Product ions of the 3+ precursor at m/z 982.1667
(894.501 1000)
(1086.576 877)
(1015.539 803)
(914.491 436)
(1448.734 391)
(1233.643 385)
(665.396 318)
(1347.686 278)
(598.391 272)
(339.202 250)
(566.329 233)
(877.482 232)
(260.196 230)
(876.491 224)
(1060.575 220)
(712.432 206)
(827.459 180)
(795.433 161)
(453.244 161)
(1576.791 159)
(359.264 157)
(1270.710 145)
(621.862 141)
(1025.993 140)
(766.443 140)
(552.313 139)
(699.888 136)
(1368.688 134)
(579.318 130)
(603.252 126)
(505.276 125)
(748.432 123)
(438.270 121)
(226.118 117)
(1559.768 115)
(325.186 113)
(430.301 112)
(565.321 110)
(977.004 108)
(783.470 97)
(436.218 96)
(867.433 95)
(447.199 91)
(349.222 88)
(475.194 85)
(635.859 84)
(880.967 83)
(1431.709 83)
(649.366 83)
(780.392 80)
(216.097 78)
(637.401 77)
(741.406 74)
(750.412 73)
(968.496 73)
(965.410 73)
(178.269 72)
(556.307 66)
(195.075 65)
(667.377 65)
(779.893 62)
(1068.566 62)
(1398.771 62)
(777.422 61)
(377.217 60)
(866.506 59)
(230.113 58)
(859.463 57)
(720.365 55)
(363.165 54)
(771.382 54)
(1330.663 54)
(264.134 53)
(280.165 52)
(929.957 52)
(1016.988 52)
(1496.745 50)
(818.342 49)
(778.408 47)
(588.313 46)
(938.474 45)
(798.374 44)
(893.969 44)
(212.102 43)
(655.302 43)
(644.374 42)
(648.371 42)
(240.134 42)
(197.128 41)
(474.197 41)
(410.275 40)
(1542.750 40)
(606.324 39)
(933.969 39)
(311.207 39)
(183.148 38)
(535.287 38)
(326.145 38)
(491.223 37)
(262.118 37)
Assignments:
260.196 → y2 +IK
359.264 → y3 +V
430.301 → y4 +A
598.391 → y6 +PA
712.432 → y7 +N
827.459 → y8 +D
914.491 → y9 +S
1015.539 → y10 +T
1086.576 → y11 +A
1233.643 → y12 +F
1347.686 → y13 +N
1448.734 → y14 +T
1576.791 → y15 +Q
893.969 → y17(2+) +PI
1025.993 → y19(2+) +PS[+79.9663]
197.128 → b2 +VP
325.186 → b3 +Q
438.270 → b4 +I
552.313 → b5 +N
665.396 → b6 +I
766.443 → b7 +T
894.501 → b8 +Q
1368.688 → b12
1496.745 → b13 +Q
1068.566 → y11-H2O
1330.663 → y13-NH3
1431.709 → y14-NH3
1559.768 → y15-NH3
779.893 → y15-H2O(2+)
780.392 → y15-NH3(2+)
977.004 → y19-H3PO4(2+)
1016.988 → y19-H2O(2+)
535.287 → b5-NH3
648.371 → b6-NH3
748.432 → b7-H2O
876.491 → b8-H2O
877.482 → b8-NH3
1060.575 → b10-H3PO4
1270.710 → b12-H3PO4
1398.771 → b13-H3PO4
410.275 → a4
637.401 → a6
866.506 → a8
212.102 → int NP
216.097 → int TN
226.118 → int PQ
230.113 → int TQ
240.134 → int PAA
262.118 → int NF
339.202 → int PQI
363.165 → int TNF
453.244 → int PQIN
475.194 → int PS[+79.9663]PI
491.223 → int QTNF
566.329 → int PQINI
603.252 → int PS[+79.9663]PIQ
667.377 → int PQINIT
Leading candidate: VPQINITQPS[+79.9663]PIQTNFATSDNPAAVIK
Reliability: 98%
Mods: phosphorylation on S10; Molecular formula: C127H207N34O44P; Mass error: +1.3 ppm; Explained intensity: 77%; Measured neutral mass: 2943.478 Da; Order taken from the database: V1-P2, P9-S10, P11-I12, P22-A23, I26-K27

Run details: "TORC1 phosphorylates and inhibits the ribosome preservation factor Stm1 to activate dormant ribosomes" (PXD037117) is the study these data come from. Organisms in this study: Saccharomyces cerevisiae and Homo sapiens. Recorded for this sample: extract: phosphopeptides (Fe(III)-IMAC enrichment). Spectra were acquired on Orbitrap Fusion Lumos.